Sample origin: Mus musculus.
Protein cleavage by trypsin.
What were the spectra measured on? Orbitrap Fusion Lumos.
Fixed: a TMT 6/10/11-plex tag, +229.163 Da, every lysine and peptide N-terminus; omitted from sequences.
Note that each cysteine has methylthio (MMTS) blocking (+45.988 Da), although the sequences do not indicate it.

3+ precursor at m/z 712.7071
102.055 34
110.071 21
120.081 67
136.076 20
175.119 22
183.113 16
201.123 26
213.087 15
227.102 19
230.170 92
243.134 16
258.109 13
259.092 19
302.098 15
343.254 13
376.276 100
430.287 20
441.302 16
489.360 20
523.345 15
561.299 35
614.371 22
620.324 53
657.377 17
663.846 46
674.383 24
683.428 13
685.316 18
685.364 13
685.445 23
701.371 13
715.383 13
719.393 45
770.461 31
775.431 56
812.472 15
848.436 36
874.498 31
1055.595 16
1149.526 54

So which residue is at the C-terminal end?
R (arginine).

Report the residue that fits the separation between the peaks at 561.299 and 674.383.
The gap amounts to 113.084; the matching residue is leucine or isoleucine (L/I) at residue mass 113.084.

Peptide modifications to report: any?
No reportable modification.

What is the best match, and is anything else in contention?
- NFEVEADDLVTISELGR (0.99)

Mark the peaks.
175.119 = y1, 561.299 = y5, 674.383 = y6, 775.431 = y7, 874.498 = y8, 620.324 = b3, 719.393 = b4, 848.436 = b5, 1149.526 = b8, 302.098 = internal ADD, 102.055 = immonium E, 120.081 = immonium F, 230.170 = whole tag

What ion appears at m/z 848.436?
At m/z 848.436: b5, corresponding to the first 5 residues (NFEVE), charge 1+.

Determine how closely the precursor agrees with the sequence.
The error is +2.1 ppm, given a calculated m/z of 712.7056.

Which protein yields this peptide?
Dual specificity mitogen-activated protein kinase kinase 3 (Map2k3, O09110), residues 56 to 72.

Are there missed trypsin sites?
No site was missed.